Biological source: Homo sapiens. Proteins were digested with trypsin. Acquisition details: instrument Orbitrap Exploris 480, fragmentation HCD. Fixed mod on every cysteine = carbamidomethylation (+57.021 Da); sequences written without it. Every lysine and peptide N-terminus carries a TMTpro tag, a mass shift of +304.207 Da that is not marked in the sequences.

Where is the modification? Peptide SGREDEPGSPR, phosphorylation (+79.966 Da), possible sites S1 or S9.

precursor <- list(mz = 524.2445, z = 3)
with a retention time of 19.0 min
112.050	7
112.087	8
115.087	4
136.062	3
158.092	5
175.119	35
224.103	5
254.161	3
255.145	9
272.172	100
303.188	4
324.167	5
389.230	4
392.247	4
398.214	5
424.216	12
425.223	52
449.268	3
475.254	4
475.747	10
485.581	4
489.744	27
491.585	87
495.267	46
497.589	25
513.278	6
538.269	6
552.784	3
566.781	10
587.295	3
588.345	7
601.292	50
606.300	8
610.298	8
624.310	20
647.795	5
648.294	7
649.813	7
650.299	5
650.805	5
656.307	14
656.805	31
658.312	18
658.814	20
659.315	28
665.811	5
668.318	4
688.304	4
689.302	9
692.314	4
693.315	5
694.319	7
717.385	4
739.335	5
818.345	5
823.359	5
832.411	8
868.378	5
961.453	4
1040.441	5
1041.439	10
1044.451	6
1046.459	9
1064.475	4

The peptide is SGREDEPGS(+79.97)PR; the site is S9. S9 fits b5++ at 425.223, b6++ at 489.744 and b8++ at 566.781; the alternative, S1, fails to.

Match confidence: 99%
Explained peaks: 112.087 Imm-R-NH3; 158.092 y1-NH3; 175.119 y1; 254.161 y2-H2O; 255.145 y2-NH3; 272.172 y2; 303.188 b3++; 392.247 b1; 398.214 y4-H3PO4; 425.223 b5++; 449.268 b2; 489.744 b6++; 491.585 precursor-H3PO4+++; 495.267 y5-H3PO4; 538.269 b7++; 566.781 b8++; 588.345 b3-NH3; 601.292 b9-H3PO4++; 624.310 y6-H3PO4; 649.813 b10-H3PO4++; 717.385 b4-NH3; 739.335 y7-H3PO4; 832.411 b5-NH3; 868.378 y8-H3PO4; 961.453 b6-NH3